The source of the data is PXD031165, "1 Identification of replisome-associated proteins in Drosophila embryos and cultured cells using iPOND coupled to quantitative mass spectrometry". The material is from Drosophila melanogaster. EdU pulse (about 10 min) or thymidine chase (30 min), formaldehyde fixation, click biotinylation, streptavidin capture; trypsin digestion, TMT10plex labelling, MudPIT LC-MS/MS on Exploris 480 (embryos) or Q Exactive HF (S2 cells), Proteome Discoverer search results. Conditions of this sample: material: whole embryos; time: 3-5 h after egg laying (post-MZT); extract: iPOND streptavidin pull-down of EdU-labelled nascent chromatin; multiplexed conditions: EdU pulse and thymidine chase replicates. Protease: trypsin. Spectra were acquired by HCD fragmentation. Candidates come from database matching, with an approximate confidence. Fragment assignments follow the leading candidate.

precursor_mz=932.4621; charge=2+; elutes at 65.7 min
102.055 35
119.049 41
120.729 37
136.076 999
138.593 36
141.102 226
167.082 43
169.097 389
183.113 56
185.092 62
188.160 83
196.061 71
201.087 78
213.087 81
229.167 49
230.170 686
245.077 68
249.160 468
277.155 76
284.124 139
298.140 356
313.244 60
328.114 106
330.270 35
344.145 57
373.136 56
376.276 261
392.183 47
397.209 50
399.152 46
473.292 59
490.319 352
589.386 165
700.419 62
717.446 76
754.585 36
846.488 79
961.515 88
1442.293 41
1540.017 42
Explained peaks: {"y1": 376.28, "y2": 490.32, "y3": 589.39, "y4": 717.45, "y5": 846.49, "y6": 961.52, "b2": 277.16, "b3": 392.18, "y2-NH3": 473.29, "y4-NH3": 700.42, "a2": 249.16, "internal PA-CO": 141.10, "internal PA": 169.10, "internal DP-CO": 185.09, "internal AE": 201.09, "internal DP": 213.09, "internal DE": 245.08, "internal DPA": 284.12, "internal PAE": 298.14, "internal DDP": 328.11, "internal IDD": 344.15, "internal DEQ": 373.14, "internal PAEV": 397.21, "internal DDPA": 399.15, "immonium E": 102.06, "immonium Y": 136.08, "cleaved tag": 230.17}
Rank 1: YIDDPAEVDEQVNK(tmt) (0.99)
Modifications: a TMT 6/10/11-plex tag on K14; Formula: C78[13C]4H127N18[15N]O30; Precursor error: -0.2 ppm; Share of listed intensity explained: 89%; Bonds covered: 8 of 13; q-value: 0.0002; Species: Drosophila melanogaster; Neutral mass: 1862.910 Da